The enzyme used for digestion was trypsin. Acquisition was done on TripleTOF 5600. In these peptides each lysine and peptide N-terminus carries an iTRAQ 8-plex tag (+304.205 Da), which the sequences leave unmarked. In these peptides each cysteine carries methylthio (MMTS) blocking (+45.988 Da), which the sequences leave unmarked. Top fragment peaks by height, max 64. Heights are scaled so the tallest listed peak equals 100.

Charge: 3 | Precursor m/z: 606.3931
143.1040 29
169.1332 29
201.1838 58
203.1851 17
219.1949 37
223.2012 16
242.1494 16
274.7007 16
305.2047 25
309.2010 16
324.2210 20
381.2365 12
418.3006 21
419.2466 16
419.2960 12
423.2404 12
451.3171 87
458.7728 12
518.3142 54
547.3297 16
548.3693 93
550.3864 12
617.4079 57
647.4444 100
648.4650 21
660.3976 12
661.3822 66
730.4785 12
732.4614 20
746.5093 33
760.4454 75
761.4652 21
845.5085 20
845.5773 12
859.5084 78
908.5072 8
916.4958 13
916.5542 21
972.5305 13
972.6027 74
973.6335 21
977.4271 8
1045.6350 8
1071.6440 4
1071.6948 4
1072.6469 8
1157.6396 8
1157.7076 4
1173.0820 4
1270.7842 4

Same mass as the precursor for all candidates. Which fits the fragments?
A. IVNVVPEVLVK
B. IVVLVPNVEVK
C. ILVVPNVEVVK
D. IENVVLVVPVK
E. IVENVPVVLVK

Option D.

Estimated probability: 99%
Ion assignments:
324.22: y(3)++
418.30: b(1)
451.32: y(1)
547.33: b(2)
550.39: y(2)
647.44: y(3)
661.38: b(3)
746.51: y(4)
760.45: b(4)
845.58: y(5)
859.51: b(5)
972.60: b(6)